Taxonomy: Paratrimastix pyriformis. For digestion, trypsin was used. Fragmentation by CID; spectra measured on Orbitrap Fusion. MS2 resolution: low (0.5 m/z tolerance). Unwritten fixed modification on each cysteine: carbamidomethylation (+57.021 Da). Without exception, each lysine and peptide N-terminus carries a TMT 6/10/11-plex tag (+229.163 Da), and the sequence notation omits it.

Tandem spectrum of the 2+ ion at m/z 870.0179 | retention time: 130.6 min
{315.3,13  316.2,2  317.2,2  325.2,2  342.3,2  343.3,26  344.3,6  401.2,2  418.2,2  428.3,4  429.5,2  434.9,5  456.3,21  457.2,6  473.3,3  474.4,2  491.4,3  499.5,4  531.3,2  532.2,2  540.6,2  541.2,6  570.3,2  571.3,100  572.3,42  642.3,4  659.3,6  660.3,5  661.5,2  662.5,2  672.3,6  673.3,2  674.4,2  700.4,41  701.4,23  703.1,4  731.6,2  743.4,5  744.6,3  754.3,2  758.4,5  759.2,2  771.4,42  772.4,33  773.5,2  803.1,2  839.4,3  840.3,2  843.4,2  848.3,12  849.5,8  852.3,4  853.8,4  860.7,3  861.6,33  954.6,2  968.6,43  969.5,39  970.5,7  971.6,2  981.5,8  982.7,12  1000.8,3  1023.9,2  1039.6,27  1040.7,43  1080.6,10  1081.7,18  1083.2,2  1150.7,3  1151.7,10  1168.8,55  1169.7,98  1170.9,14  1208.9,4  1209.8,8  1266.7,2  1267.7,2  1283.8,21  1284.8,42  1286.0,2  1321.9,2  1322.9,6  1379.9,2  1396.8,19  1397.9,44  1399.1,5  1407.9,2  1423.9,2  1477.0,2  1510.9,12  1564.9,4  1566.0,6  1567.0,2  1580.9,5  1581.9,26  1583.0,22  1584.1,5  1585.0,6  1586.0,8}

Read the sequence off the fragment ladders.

With a charge of 2+, the precursor at m/z 870.0179 amounts to 1738.021 Da as a neutral molecule.

y series, read from the C-terminus, starting from water plus a proton (19.018):
y ion 317.2: +298.2 = an unassigned stretch
y ion 418.2: +101.0 = T
y ion 531.3: +113.1 = L/I
y ion 659.3: +128.0 = Q
y ion 758.4: +99.1 = V
y ion 968.6: +210.2 = a gap that could be L/I + P
y ion 1039.6: +71.0 = A
y ion 1168.8: +129.2 = E
y ion 1283.8: +115.0 = D
y ion 1396.8: +113.0 = L/I
The whole peptide (MH+) lies 342.2 above the last y ion, matching L/I with the terminal +229.16

b ions read from the N-terminal end; the starting point is a proton (1.007):
b1 343.3: +342.3 = L/I with the terminal +229.16
b2 456.3: +113.0 = L/I
b3 571.3: +115.0 = D
b4 700.4: +129.1 = E
b5 771.4: +71.0 = A
b7 981.5: +210.1 = a gap that could be L/I + P
b8 1080.6: +99.1 = V
b ion 1564.9: +484.3 = an unassigned stretch
Spacing between the final b ion and MH+ minus water: 156.1 = R

Given the precursor mass, the b ion at 1564.9 and the y ion at 317.2 break bonds that are 142.1 apart: maybe A + A

From these steps alone: LLDEA[gap 210.1]VQLT[gap 142.1]R. Read L as L or I.

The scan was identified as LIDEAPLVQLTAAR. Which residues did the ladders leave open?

210.1 Da is PL, whose residues add up to 210.137.
142.1 Da is AA, whose residues add up to 142.074.
Peptide mass: 1738.019 Da (calculated).

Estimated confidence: 99%
Peak assignments: 315.3 -> a1+, 317.2 -> y3+, 343.3 -> b1+, 418.2 -> y4+, 428.3 -> a2+, 456.3 -> b2+, 457.2 -> b2+ M+1, 531.3 -> y5+, 571.3 -> b3+, 572.3 -> b3+ M+1, 659.3 -> y6+, 672.3 -> a4+, 700.4 -> b4+, 701.4 -> b4+ M+1, 743.4 -> a5+, 758.4 -> y7+, 771.4 -> b5+, 968.6 -> y9+, 981.5 -> b7+, 1039.6 -> y10+, 1080.6 -> b8+, 1150.7 -> y11-H2O+, 1151.7 -> y11-NH3+, 1168.8 -> y11+, 1266.7 -> y12-NH3+, 1267.7 -> y12-NH3+ M+1, 1283.8 -> y12+, 1396.8 -> y13+, 1477.0 -> b12-NH3+, 1564.9 -> b13+